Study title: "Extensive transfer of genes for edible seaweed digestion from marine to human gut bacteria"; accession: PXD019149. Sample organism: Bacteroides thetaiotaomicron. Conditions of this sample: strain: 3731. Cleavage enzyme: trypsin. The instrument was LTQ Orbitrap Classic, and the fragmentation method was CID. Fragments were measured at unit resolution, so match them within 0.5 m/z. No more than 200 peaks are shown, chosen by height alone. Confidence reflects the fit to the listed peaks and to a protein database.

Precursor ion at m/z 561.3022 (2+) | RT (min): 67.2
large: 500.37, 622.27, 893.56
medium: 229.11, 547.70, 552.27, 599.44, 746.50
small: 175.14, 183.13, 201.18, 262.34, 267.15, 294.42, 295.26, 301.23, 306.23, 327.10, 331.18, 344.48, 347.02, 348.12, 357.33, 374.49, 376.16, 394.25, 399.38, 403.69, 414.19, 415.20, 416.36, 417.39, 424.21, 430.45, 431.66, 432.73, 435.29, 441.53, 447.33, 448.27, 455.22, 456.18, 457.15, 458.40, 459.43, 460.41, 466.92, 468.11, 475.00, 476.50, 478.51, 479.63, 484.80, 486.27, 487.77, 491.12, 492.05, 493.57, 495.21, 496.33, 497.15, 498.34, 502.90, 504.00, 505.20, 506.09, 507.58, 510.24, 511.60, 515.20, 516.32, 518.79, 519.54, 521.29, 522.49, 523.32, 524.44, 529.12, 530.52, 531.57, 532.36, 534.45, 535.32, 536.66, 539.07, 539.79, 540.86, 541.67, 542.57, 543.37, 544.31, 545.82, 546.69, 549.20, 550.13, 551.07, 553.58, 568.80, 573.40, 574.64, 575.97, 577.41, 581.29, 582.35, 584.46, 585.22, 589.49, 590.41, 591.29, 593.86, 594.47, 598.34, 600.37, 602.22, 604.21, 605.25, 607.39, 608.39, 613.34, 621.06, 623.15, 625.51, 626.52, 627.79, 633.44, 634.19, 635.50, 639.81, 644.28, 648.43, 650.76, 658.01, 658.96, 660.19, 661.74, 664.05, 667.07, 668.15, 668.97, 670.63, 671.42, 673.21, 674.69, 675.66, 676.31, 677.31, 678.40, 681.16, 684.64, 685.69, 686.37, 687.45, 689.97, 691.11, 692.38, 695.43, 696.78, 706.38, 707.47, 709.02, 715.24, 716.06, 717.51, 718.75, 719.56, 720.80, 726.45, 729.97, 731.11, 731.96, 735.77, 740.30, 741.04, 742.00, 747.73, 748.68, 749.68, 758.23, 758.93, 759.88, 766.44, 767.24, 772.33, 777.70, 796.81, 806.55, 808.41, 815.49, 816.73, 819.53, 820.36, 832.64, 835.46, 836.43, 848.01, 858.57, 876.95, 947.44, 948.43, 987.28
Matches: {"VEFFVPLDR": "99%"}
Modifications: none
Formula: C54H80N12O14
Precursor error: -1.6 ppm
Explained intensity: 49%
Assigned peaks: 201.18 = a2 | 229.11 = b2 | 376.16 = b3 | 447.33 = y7(2+) | 500.37 = y4 | 523.32 = b4 | 524.44 = b4 13C | 552.27 = precursor-18(2+) | 582.35 = y5-17 | 599.44 = y5 | 600.37 = y5 13C | 622.27 = b5 | 623.15 = b5 13C | 746.50 = y6 | 893.56 = y7